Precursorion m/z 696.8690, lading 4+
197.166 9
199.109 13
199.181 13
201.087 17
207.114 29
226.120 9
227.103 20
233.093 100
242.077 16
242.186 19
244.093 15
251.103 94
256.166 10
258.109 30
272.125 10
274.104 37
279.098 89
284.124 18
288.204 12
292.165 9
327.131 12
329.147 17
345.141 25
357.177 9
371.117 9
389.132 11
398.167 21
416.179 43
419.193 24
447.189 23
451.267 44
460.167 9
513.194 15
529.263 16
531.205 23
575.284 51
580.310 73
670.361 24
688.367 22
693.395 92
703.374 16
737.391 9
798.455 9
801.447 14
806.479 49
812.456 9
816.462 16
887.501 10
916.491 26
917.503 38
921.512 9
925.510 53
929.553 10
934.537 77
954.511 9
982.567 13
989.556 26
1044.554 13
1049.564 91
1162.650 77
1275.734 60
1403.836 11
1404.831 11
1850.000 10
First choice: YDSGEAAIKPEGYKLLDQLIEYLR
Chance of being right: 99%
Precursor mass error: +3.1 ppm; Intensity explained: 71%; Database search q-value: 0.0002; Protein: OmpA-like domain-containing protein (NITMOv2_0169, A0A0K2G6X2); Location: 315-338; Organism: Nitrospira moscoviensis; Observed mass: 2783.447 Da; Order taken from the database: Y1-D2, S3-I8, P10-E11, G12-Y13, L23-R24
Peak annotations: internal-PE-28 199.109, internal-EA 201.087, internal-PE 227.103, internal-IK 242.186, internal-DQ 244.093, a2 251.103, internal-AAI 256.166, internal-GEA 258.109, internal-EAA 272.125, internal-SGE 274.104, b2 279.098, internal-PEG 284.124, y2 288.204, internal-YK 292.165, internal-GEAA 329.147, internal-SGEA 345.141, internal-LDQ 357.177, internal-DSGE 389.132, internal-PEGY 447.189, y3 451.267, internal-PEGYK 575.284, y4 580.310, internal-PEGYKL 688.367, y5 693.395, y6 806.479, y13^2 812.456, y7-17 917.503, y15^2 925.510, y7 934.537, y16^2 989.556, y8 1049.564, y9 1162.650, y10 1275.734, y11 1403.836, y11 isotope 1404.831, y15 1850.000

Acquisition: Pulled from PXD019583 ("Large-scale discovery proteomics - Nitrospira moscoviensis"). The sample was sourced from Nitrospira moscoviensis. Recorded for this sample: strain: M-1; genome: NZ_CP011801.1; material: cells; medium: NOB mineral salts medium with nitrite; setting: membrane bioreactor, steady state; extract: membrane protein fraction (DDM solubilised). The peptides result from digestion with trypsin. Acquired on Q Exactive.